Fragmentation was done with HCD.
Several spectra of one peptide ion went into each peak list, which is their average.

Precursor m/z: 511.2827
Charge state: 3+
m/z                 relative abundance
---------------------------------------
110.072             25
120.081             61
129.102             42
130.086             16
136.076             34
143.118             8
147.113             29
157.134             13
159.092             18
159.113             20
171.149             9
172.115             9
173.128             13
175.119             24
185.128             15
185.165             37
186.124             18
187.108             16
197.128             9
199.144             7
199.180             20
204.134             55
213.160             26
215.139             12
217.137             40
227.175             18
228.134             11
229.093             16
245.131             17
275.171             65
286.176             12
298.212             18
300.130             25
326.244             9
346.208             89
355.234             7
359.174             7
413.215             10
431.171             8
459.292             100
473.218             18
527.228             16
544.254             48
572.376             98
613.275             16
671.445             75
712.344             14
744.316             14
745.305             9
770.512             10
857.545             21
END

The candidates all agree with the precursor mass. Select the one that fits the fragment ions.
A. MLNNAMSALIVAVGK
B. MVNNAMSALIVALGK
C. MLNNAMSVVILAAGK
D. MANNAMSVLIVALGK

C (MLNNAMSVVILAAGK). Match counts for b and y ions: 8 for A, 3 for B, 13 for C and 4 for D.

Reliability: secure, 99%
Peaks accounted for: {"147.113": "y1", "204.134": "y2", "275.171": "y3", "346.208": "y4", "459.292": "y5", "572.376": "y6", "671.445": "y7", "770.512": "y8", "857.545": "y9", "245.131": "b2", "359.174": "b3", "473.218": "b4", "544.254": "b5", "129.102": "y1-H2O", "130.086": "y1-NH3", "186.124": "y2-H2O", "187.108": "y2-NH3", "527.228": "b5-NH3", "744.316": "b7-H2O", "745.305": "b7-NH3", "217.137": "a2", "157.134": "internal LA-CO", "171.149": "internal VV-CO", "185.128": "internal LA", "185.165": "internal VI-CO", "199.144": "internal VV", "199.180": "internal IL-CO", "213.160": "internal VI", "227.175": "internal IL", "228.134": "internal LN", "229.093": "internal NN", "286.176": "internal SVV", "298.212": "internal ILA", "300.130": "internal NNA", "326.244": "internal VIL", "413.215": "internal LNNA", "431.171": "internal NNAM"}